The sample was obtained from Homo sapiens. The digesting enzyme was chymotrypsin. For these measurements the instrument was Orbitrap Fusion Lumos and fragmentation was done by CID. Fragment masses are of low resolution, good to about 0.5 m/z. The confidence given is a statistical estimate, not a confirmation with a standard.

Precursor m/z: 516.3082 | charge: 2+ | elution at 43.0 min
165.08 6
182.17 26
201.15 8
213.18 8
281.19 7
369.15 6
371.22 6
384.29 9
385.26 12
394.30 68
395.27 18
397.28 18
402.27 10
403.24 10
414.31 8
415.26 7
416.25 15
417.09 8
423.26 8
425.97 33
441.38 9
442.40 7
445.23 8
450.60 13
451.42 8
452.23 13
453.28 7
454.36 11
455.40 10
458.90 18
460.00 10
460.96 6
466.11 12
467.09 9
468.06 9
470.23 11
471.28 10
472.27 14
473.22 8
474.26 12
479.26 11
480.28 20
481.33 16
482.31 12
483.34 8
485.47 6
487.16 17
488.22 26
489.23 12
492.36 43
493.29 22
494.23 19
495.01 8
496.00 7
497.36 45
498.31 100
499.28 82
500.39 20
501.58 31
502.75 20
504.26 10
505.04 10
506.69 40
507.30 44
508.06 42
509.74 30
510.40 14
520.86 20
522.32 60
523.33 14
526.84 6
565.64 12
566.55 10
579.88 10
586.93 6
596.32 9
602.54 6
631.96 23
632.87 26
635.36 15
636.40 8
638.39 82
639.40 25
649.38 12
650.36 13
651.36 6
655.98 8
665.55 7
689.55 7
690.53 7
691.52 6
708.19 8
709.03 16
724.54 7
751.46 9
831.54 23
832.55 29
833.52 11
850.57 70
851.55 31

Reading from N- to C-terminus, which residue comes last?
Tyrosine, Y.

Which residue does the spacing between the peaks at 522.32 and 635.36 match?
Spacing 113.04 -> leucine or isoleucine (L/I), residue mass 113.08.

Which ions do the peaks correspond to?
y1 +Y 182.17
y2 +V 281.19
y3 +I 394.30
y4 +Q 522.32
y5 +I 635.36
y7 +PV 831.54
b2 +SI 201.15
b4 +PV 397.28
b5 +I 510.40
b6 +Q 638.39
b7 +I 751.46
b8 +V 850.57
y1-NH3 165.08
b5-H2O 492.36
b8-H2O 832.55
precursor-H2O(2+) 507.30
y3 M+1 395.27
y4 M+1 523.33
y5 M+1 636.40
b6 M+1 639.40
b8 M+1 851.55

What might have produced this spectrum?
#1 SIPVIQIVY (99%)